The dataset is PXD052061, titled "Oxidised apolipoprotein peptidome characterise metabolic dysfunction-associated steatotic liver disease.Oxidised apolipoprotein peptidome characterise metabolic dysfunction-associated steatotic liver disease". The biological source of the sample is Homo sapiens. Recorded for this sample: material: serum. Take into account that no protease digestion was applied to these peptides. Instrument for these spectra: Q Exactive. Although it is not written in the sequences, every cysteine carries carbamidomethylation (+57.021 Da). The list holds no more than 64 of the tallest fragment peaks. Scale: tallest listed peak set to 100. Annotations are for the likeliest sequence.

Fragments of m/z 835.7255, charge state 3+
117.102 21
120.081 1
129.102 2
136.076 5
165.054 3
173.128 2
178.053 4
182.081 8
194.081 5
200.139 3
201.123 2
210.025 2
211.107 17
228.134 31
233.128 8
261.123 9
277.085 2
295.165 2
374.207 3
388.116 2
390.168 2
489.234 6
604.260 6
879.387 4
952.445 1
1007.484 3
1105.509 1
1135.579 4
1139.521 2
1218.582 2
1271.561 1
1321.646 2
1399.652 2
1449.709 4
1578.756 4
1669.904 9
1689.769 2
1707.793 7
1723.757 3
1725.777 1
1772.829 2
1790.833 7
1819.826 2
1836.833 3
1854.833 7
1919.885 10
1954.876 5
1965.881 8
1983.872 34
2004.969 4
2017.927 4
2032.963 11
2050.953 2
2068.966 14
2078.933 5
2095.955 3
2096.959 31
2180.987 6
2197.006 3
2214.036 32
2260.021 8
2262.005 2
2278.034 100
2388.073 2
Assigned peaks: 2278.034 is y17; 2214.036 is y17-CH4SO; 228.134 is b2; 211.107 is b2-NH3; 2260.021 is y17-H2O; 182.081 is y1; 604.260 is internal-PYLDD; 2180.987 is y16; 489.234 is internal-PYLD; 136.076 is imm. Y; 2017.927 is y15; 200.139 is a2; 374.207 is internal-PYL; 1139.521 is y17 2+; 295.165 is y2; 390.168 is internal-M(ox)EL; 2388.073 is y18-H2O; 1399.652 is y10; 1271.561 is y9; 120.081 is imm. F
Possible sequences: {"VQPYLDDFQKKWQEEM(ox)ELY": 0.90}
Modified residues: oxidation on M16
Calculated monoisotopic mass: 2504.1570 Da
Precursor error: -0.9 ppm
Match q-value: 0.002
Measured neutral mass: 2504.155 Da